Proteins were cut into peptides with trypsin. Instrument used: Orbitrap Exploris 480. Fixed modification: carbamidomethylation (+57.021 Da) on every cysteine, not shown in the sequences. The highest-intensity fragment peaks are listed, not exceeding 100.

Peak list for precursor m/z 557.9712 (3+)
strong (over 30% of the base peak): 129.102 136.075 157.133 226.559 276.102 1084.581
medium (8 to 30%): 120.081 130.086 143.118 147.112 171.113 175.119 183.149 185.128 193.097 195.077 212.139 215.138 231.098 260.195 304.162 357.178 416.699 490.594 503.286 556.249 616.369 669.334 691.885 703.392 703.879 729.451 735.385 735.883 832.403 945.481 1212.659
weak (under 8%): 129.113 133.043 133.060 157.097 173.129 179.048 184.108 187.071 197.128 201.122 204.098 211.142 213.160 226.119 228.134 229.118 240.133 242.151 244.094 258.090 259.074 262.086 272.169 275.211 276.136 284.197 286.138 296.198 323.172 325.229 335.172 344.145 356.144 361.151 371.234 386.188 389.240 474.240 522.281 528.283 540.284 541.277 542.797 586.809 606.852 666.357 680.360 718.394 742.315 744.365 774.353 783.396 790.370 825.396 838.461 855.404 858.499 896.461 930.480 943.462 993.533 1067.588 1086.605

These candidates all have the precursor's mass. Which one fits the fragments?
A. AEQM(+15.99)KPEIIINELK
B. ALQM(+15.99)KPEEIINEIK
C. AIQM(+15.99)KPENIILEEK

B, that is, ALQM(+15.99)KPEEIINEIK. Matches (b and y ions) = 7 for A, 14 for B and 8 for C.

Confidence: secure
Fragment ions: y1-H2O = 129.102, y1-NH3 = 130.086, y1 = 147.112, a2 = 157.133, b2 = 185.128, y2 = 260.195, PEE internal = 356.144, INE internal = 357.178, y3-H2O = 371.234, y3 = 389.240, y4 = 503.286, y9(2+) = 542.797, y10(2+) = 606.852, y5 = 616.369, y11(2+) = 680.360, y6 = 729.451, y12-H2O(2+) = 735.385, y12-NH3(2+) = 735.883, y7 = 858.499, b8 = 943.462, y9 = 1084.581, y10 = 1212.659